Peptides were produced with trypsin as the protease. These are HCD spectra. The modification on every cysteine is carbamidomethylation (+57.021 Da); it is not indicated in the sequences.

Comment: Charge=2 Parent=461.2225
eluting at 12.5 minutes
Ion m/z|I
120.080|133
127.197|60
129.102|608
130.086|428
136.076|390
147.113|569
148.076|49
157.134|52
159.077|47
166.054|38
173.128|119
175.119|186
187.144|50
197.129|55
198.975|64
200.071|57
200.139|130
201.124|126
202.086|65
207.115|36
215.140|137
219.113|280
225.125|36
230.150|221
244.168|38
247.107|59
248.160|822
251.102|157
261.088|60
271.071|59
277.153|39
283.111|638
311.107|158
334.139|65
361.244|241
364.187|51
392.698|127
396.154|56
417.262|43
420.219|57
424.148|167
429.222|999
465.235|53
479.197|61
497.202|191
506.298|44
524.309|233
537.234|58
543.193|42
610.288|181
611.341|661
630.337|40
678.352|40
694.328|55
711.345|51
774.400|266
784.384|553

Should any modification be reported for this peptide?
Yes. On the peptide: oxidation on M1.

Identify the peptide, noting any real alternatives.
M[Oxidation]YSYITK
Posterior probability: 99%

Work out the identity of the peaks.
129.102 (y1-H2O), 130.086 (y1-NH3), 136.076 (imm. Y), 147.113 (y1), 187.144 (IT-CO internal), 197.129 (IT-H2O internal), 215.140 (IT internal), 230.150 (y2-H2O), 247.107 (b2-CH4SO), 248.160 (y2), 251.102 (YS internal), 277.153 (YI internal), 283.111 (a2), 311.107 (b2), 334.139 (b3-CH4SO), 361.244 (y3), 364.187 (SYI internal), 429.222 (prec-CH4SO++), 465.235 (SYIT internal), 497.202 (b4-CH4SO), 506.298 (y4-H2O), 524.309 (y4), 543.193 (b4-H2O), 610.288 (b5-CH4SO), 611.341 (y5), 774.400 (y6)

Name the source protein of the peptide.
S-formylglutathione hydrolase (ESD, A0A2B4S9J3), residues 171 to 177.

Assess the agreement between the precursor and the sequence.
The calculated m/z equals 461.2230; accordingly, the error equals -1.0 ppm.